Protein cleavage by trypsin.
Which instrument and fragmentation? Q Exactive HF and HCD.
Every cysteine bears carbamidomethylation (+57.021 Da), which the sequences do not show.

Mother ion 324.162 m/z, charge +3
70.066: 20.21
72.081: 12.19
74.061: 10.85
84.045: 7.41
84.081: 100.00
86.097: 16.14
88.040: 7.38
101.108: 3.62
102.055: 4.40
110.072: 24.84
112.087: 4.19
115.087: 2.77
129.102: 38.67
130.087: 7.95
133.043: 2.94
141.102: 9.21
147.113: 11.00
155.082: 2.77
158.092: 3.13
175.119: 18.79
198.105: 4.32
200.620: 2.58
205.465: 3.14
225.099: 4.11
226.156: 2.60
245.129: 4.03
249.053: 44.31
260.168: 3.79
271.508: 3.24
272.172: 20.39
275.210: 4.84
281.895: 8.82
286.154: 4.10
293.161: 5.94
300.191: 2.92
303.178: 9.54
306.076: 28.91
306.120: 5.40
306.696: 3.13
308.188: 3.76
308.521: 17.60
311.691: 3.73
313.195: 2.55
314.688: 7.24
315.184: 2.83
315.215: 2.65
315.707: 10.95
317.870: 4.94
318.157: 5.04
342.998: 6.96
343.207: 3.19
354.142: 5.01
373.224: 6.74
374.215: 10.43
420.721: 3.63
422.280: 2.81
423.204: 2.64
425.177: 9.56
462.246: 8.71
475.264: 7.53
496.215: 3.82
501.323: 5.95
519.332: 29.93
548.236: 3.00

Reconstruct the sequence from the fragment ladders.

Since the precursor at m/z 324.162 has charge 3+, its neutral mass is 969.464 Da.

The y-ion series, read from the C-terminus, with a start of 19.018 (water plus a proton):
y1 175.119: +156.101 = R
y2 303.178: +128.059 = Q
y3 374.215: +71.037 = A
y4 475.264: +101.049 = T
Gap between the last y ion and the whole peptide (MH+): 495.21 = an open gap

b series, reading in from the N-terminus, initial value a proton (1.007):
b2 225.099: +224.092 = tentatively H + S, order unknown
b3 354.142: +129.043 = E
b4 425.177: +71.035 = A
b5 496.215: +71.038 = A

So far the sequence reads [224.092]EAATAQR, with masses in place of the unread parts.

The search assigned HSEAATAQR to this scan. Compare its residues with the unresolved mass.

HS weighs 224.091, for the gap of 224.092.
Whole peptide: calculated 969.463 Da, measured 969.464.

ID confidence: 0.99
Fragment matches:
ion	m/z
imm(T)	74.061
imm(E-H2O)	84.045
imm(E)	102.055
imm(H)	110.072
imm(R-NH3)	112.087
y1-NH3	158.092
y1	175.119
b2	225.099
y2-NH3	286.154
y2	303.178
p-H2O^3	318.157
b3	354.142
y3	374.215
b4	425.177
y4	475.264
b5	496.215